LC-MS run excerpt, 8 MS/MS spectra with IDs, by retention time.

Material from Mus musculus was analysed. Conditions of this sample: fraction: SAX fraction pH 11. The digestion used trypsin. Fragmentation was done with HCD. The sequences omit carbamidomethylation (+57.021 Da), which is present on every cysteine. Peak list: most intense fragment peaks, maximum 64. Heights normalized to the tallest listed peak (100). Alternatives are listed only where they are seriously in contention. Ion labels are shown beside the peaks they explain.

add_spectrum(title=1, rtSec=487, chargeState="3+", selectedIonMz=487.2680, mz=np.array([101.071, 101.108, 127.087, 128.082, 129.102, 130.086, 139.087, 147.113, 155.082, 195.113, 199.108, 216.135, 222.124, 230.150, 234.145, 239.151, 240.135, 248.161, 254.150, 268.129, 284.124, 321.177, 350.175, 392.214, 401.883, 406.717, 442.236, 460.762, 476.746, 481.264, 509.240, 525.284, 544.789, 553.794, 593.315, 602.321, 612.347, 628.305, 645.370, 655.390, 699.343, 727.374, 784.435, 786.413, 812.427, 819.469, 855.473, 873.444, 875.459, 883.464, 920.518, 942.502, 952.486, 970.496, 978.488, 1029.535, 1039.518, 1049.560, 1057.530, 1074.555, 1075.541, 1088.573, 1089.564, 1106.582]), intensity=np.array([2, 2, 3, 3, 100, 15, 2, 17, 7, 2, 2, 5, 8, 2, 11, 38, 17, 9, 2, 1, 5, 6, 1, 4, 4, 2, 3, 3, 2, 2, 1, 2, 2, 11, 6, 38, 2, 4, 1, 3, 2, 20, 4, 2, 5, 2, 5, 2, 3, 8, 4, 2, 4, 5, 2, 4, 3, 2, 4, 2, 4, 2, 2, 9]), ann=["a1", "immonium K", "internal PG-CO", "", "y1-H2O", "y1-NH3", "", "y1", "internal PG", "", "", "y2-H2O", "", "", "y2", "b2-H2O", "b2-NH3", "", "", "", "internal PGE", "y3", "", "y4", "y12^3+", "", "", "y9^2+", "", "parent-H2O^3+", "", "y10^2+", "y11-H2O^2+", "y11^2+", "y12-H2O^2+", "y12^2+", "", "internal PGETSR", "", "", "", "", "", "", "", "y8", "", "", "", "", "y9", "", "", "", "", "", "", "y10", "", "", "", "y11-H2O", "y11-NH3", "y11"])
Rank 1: QKPGETSRALASSK
Certainty: 0.99
Other candidates: none close

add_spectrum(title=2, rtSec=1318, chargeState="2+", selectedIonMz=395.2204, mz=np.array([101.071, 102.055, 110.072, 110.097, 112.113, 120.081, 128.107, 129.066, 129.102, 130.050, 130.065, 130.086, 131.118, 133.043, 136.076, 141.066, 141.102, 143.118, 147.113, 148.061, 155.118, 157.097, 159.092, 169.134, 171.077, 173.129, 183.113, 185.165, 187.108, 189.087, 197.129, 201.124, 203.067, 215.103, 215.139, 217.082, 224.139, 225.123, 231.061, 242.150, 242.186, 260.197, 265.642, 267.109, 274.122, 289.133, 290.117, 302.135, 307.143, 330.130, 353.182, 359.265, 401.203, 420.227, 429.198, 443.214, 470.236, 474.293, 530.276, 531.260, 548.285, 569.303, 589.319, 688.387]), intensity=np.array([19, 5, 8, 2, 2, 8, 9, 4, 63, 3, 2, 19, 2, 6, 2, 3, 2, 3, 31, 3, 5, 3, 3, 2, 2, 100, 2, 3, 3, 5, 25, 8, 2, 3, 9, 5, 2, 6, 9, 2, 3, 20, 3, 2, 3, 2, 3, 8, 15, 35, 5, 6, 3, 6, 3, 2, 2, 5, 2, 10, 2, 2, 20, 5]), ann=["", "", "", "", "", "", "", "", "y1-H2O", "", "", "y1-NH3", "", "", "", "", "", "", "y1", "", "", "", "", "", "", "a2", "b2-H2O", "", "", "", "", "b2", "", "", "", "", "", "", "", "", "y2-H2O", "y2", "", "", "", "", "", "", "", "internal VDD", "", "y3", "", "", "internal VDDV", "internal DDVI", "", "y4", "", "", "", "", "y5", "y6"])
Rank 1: TVDDVIK
Certainty: 0.99
Other candidates: none close

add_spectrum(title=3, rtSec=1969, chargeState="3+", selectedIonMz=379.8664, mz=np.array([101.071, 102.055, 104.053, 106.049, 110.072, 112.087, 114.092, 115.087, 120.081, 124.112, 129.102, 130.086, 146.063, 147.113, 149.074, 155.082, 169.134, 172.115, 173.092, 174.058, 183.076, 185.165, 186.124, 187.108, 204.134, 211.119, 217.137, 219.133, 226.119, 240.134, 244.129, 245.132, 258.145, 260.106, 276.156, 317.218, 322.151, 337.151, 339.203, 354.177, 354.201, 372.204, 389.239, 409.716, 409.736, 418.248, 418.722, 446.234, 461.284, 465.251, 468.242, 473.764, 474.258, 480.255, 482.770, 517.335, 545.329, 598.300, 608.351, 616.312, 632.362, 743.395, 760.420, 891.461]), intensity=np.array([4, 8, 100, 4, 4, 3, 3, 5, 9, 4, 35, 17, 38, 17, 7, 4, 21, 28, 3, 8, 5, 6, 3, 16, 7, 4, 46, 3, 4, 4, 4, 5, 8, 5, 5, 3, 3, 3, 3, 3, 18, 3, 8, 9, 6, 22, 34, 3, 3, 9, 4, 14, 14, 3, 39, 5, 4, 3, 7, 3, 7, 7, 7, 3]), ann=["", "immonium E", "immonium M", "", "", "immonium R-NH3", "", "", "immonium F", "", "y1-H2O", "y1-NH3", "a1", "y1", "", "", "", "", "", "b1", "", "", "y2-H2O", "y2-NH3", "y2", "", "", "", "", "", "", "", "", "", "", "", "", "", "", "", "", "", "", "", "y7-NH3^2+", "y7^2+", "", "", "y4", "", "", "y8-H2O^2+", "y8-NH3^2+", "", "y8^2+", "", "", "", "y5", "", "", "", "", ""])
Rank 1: [Acetyl]-MEARFTRGK
Certainty: 0.99
Other candidates: none close

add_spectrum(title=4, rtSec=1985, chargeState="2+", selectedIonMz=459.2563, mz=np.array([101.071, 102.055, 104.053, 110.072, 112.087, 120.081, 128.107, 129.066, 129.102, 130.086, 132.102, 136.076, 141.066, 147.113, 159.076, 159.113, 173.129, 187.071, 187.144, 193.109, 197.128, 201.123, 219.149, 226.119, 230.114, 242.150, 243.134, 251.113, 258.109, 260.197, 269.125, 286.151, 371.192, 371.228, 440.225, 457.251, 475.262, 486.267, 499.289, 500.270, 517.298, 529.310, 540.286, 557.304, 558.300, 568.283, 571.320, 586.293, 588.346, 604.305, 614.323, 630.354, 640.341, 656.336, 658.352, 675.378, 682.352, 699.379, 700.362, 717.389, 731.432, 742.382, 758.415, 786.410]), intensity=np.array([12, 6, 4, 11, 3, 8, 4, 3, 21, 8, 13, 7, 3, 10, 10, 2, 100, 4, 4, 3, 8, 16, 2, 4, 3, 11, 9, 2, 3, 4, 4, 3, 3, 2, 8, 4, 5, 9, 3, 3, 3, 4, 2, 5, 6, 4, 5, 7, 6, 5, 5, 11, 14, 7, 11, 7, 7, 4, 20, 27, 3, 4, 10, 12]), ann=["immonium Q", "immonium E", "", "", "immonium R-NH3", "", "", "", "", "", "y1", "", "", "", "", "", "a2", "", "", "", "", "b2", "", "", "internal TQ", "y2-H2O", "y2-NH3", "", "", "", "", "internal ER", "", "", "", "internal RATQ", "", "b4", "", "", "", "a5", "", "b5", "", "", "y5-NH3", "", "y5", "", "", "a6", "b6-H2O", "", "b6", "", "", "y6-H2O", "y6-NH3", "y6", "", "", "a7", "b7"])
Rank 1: SLERATQL
Certainty: 0.99
Other candidates: none close

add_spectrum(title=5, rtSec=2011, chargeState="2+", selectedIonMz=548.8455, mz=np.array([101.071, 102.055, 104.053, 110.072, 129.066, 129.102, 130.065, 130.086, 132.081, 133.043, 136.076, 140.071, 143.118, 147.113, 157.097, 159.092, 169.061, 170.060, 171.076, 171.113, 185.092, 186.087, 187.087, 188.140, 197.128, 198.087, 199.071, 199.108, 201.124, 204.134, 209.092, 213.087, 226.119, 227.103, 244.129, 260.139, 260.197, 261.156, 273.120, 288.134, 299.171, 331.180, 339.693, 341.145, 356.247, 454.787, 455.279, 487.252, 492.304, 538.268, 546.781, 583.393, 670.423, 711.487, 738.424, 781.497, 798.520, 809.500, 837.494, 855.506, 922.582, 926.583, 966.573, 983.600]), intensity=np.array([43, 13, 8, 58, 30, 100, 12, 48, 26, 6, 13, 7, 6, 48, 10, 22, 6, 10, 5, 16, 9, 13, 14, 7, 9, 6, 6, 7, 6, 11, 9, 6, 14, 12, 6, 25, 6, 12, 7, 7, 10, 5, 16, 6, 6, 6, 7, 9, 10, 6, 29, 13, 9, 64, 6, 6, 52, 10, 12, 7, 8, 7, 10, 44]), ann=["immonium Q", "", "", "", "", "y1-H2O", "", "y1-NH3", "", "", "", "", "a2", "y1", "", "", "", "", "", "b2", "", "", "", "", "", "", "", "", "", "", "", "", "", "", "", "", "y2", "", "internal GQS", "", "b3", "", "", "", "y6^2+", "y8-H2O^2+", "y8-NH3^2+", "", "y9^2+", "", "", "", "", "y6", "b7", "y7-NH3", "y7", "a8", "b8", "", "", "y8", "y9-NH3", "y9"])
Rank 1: IGQSPVRVLK
Certainty: 0.99
Other candidates: none close

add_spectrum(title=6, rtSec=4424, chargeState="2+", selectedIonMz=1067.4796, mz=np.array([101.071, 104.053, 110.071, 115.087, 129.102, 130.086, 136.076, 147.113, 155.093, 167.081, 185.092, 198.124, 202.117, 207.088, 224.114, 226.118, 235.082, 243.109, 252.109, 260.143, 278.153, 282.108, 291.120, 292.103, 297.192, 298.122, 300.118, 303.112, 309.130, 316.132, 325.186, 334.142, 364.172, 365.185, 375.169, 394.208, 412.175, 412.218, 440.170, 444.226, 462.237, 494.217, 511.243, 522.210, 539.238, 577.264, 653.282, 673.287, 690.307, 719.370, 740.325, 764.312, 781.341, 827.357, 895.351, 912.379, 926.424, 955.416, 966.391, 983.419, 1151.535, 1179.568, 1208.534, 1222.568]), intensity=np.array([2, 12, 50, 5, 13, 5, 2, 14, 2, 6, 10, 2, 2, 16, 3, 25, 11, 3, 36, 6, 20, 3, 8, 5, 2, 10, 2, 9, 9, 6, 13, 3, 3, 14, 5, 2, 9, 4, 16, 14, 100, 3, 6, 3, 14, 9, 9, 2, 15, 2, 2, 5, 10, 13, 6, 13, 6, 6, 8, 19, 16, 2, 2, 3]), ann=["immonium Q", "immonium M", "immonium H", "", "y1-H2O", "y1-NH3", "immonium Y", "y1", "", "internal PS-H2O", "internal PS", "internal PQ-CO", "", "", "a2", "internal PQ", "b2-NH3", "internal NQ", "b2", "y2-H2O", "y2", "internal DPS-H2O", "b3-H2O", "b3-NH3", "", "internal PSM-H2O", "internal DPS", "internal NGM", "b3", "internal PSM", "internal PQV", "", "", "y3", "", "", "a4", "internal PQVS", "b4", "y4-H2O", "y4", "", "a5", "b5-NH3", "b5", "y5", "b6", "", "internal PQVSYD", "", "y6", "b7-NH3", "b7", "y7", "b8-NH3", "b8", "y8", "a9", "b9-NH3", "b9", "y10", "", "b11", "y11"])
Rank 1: HNGMVNQMAPQVSYDPSMK
Certainty: 0.98
Other candidates: none close

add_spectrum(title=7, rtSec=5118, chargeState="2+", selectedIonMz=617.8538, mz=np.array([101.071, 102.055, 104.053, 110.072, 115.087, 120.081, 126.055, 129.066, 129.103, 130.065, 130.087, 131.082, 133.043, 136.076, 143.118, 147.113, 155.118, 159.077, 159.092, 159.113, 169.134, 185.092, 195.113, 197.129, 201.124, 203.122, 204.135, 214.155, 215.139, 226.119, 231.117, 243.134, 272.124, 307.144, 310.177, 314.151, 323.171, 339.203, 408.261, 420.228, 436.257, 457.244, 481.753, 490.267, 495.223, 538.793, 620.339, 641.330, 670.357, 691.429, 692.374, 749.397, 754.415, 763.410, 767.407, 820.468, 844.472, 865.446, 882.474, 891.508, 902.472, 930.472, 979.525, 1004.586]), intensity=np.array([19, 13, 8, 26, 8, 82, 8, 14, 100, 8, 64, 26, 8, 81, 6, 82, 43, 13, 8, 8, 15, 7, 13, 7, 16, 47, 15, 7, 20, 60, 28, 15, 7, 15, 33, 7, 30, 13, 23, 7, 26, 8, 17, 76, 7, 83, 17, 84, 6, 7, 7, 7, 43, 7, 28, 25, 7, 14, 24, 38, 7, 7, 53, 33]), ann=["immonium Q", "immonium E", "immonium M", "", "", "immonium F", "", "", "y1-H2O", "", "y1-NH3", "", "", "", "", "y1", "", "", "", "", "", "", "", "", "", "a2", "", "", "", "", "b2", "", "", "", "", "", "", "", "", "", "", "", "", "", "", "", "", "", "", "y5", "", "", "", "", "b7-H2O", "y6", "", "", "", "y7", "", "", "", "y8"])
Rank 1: VMLAEQLFRK
Certainty: 0.99
Other candidates: none close
Likely interfering peptide: SAPPQLPSFYK (2+, m/z 617.83): b2 at 159.08, y2 at 310.18, y3 at 457.24, y5 at 641.33, y6 at 754.42, y7 at 882.47, y8 at 979.53

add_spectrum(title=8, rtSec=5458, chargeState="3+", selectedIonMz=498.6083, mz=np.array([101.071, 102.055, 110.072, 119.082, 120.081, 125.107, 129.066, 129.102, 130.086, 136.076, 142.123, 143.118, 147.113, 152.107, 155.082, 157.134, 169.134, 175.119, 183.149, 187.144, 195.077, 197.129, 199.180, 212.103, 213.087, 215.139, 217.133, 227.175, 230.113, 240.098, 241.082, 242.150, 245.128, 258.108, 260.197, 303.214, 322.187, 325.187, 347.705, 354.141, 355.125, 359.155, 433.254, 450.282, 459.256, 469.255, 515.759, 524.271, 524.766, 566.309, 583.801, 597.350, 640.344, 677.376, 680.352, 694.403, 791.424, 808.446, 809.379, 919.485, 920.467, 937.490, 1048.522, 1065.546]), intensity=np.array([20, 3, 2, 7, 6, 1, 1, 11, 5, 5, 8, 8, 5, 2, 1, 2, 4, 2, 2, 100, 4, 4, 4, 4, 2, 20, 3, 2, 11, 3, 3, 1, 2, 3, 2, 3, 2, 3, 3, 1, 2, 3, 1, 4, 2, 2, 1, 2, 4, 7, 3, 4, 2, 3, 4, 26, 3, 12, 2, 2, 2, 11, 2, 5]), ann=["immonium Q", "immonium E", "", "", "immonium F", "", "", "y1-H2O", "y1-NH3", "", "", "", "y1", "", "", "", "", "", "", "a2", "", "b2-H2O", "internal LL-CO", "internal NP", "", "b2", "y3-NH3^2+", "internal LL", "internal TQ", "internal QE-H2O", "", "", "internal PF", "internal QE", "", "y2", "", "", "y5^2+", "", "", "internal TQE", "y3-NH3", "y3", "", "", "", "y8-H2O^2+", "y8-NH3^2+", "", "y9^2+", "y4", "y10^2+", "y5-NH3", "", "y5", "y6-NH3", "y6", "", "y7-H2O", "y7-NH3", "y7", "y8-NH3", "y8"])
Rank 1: TLLTQENPFFRK
Certainty: 0.99
Other candidates: none close